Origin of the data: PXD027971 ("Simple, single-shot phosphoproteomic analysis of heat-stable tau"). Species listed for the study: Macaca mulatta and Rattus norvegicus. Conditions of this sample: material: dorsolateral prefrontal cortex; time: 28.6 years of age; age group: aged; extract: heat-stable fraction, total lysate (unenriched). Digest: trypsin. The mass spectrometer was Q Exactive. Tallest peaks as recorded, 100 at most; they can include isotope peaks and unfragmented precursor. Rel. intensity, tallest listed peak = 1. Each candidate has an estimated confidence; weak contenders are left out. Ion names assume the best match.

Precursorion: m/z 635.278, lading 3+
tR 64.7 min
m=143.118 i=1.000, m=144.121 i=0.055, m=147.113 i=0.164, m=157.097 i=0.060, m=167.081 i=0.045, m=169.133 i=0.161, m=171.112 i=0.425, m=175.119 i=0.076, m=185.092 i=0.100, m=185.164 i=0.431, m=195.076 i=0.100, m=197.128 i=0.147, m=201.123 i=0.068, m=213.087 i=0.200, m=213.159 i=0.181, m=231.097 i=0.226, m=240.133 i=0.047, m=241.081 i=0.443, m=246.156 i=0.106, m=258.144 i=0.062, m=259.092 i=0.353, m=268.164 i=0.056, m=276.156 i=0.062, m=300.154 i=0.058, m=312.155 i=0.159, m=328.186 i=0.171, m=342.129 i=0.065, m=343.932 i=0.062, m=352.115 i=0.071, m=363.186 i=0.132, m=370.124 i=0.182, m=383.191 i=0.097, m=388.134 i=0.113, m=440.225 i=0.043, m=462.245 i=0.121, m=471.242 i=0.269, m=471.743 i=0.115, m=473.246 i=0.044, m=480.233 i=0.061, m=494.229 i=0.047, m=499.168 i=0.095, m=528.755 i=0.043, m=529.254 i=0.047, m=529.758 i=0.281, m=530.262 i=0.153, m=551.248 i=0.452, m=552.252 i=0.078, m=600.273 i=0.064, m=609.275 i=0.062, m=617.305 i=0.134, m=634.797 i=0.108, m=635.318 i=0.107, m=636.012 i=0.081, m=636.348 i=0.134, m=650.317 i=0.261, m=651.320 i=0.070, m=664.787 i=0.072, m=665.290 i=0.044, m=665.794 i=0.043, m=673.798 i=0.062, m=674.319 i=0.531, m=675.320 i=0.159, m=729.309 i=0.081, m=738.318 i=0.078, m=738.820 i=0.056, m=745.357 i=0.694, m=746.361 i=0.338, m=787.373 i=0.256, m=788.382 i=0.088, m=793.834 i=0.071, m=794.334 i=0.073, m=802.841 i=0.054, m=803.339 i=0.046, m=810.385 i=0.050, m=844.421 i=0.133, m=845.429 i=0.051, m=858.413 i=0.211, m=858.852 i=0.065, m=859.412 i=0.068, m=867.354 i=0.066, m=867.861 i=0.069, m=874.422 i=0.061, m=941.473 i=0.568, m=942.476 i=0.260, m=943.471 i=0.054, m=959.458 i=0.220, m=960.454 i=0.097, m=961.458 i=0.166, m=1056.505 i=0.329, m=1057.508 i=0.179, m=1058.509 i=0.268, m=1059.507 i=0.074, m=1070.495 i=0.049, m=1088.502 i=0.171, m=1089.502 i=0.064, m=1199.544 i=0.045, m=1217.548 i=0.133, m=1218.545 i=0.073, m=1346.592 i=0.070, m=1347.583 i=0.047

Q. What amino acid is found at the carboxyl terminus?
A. K, lysine.

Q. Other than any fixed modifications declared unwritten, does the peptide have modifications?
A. No, none to report.

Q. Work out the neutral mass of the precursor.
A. 1902.812 Da, found by subtracting 1.00728 from the m/z and multiplying the difference by 3.

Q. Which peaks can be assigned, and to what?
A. 147.113: y1 +K; 276.156: y2 +E; 363.186: y3 +S; 494.229: y4 +M; 551.248: y5 +G; 650.317: y6 +V; 787.373: y7 +H; 858.413: y8 +A; 959.458: y9 +T; 480.233: y9²⁺; 1088.502: y10 +E; 1217.548: y11 +E; 609.275: y11²⁺; 1346.592: y12 +E; 673.798: y12²⁺; 738.318: y13²⁺ +E; 802.841: y14²⁺ +E; 867.354: y15²⁺ +E; 171.112: b2 +AV; 300.154: b3 +E; 258.144: y2-H2O; 1070.495: y10-H2O; 1199.544: y11-H2O; 600.273: y11-H2O²⁺; 664.787: y12-H2O²⁺; 729.309: y13-H2O²⁺; 793.834: y14-H2O²⁺; 858.852: y15-NH3²⁺; 143.118: a2; 370.124: internal-EEE-H2O; 388.134: internal-EEE; 144.121: a2 iso1; 552.252: y5 iso1; 651.320: y6 iso1; 665.290: y12-H2O²⁺ iso1; 665.794: y12-H2O²⁺ iso2; 738.820: y13²⁺ iso1; 788.382: y7 iso1; 794.334: y14-H2O²⁺ iso1; 803.339: y14²⁺ iso1; 859.412: y8 iso1; 867.861: y15²⁺ iso1; 960.454: y9 iso1; 1089.502: y10 iso1; 1218.545: y11 iso1

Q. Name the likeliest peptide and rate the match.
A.
#1 AVEEEEEETAHVGMSEK, probability 99%
Looks chimeric with: LVPSQEEIEAR (2+, m/z 635.84): 175.119: y1; 213.159: b2; 246.156: y2; 746.361: y6; 874.422: y7; 961.458: y8; 1058.509: y9